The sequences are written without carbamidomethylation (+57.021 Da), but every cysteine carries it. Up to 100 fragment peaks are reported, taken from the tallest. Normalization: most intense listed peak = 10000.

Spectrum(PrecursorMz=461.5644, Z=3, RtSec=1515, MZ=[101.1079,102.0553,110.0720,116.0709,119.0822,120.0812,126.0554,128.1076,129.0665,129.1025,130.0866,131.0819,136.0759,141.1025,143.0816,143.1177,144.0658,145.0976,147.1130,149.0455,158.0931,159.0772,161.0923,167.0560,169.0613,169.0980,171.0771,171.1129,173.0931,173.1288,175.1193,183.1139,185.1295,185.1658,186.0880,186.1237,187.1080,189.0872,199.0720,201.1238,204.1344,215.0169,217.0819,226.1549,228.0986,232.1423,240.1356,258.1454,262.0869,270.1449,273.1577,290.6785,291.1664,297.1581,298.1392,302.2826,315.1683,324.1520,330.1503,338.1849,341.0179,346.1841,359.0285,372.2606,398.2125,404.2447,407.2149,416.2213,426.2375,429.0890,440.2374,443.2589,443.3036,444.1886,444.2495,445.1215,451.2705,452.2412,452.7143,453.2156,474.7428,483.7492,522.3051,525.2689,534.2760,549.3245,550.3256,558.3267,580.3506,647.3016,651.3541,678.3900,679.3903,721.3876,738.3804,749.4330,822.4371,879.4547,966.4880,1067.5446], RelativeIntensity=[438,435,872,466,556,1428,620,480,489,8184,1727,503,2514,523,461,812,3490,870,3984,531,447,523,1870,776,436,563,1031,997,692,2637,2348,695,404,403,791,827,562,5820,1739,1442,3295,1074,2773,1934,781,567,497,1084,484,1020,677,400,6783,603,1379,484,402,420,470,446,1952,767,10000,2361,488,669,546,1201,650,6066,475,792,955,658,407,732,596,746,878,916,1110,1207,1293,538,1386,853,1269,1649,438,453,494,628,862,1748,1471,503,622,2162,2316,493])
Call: DTVTSGTYDAPKK
Reliability: 99%
Elemental formula: C59H95N15O23
Theoretical neutral mass: 1381.6725 Da
Precursor mass error: -0.8 ppm
Matched intensity: 34%
Bonds covered: 10 of 12
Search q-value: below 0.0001
Measured neutral mass: 1381.671 Da
Residues the ladder does not order: D1-T2, P11-K12
Peaks accounted for: immonium K = 101.1079, y1-H2O+ = 129.1025, y1-NH3+ = 130.0866, immonium Y = 136.0759, y1+ = 147.1130, a2+ = 189.0872, b2-H2O+ = 199.0720, b2+ = 217.0819, b3-H2O+ = 298.1392, y3+ = 372.2606, y8++ = 440.2374, y4+ = 443.3036, y9-H2O++ = 474.7428, y9++ = 483.7492, y10-H2O++ = 525.2689, y10++ = 534.2760, y5+ = 558.3267, y6+ = 721.3876, y7+ = 822.4371, y8+ = 879.4547, y9+ = 966.4880, y10+ = 1067.5446

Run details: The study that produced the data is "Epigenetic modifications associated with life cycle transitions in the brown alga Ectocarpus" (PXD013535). Organism: Ectocarpus siliculosus. Sample details: strain: Ec32; material: histones from isolated nuclei; extract: acid-extracted histones, SDS-PAGE gel band, protease digest. The proteins were cleaved with trypsin. Precursors were fragmented using HCD; instrument: Q Exactive HF-X.